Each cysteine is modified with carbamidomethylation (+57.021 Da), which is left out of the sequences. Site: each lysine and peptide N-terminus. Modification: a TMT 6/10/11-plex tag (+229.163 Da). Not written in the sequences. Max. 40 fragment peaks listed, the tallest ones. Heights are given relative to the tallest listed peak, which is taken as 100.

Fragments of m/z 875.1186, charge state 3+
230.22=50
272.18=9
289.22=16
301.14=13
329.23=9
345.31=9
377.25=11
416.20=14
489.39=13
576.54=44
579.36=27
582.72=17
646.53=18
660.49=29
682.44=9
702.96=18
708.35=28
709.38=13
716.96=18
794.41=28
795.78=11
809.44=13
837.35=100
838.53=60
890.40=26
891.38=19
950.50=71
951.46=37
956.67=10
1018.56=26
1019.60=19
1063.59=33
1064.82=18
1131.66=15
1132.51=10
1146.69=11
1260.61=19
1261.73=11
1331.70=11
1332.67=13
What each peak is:
- y2 +NR, 289.22
- y4 +TV, 489.39
- y5 +S, 576.54
- y8 +SNI, 890.40
- y9 +Q, 1018.56
- y10 +I, 1131.66
- y11 +E, 1260.61
- y12 +A, 1331.70
- b2 +DA, 416.20
- b3 +Y, 579.36
- b4 +E, 708.35
- b6 +EL, 950.50
- b7 +L, 1063.59
- b10²⁺ +TQA, 682.44
- y2-NH3, 272.18
- b8-H2O, 1146.69
- b12-H2O²⁺, 794.41
- a5, 809.44
- b1 or y6²⁺, 345.31
- b5 or y15²⁺, 837.35
- b4+i, 709.38
- y8+i, 891.38
- b6+i, 951.46
- y9+i, 1019.60
- y10+i, 1132.51
- y11+i, 1261.73
Matches:
1) DAYEELLTQAEIQSNISTVNR | 99%
Mods: only the fixed ones
Calculated mass: 2622.3340 Da
Cleavages seen: 13 of 20
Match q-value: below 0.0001
From protein: Ras GTPase-activating-like protein IQGAP2 (Iqgap2, Q3UQ44)
Location: 283-303

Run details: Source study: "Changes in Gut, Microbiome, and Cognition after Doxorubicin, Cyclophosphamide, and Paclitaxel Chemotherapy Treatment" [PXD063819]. The sample derives from Mus musculus. The protease here was trypsin. Instrument | Orbitrap Eclipse. MS2 resolution: low (0.5 m/z tolerance).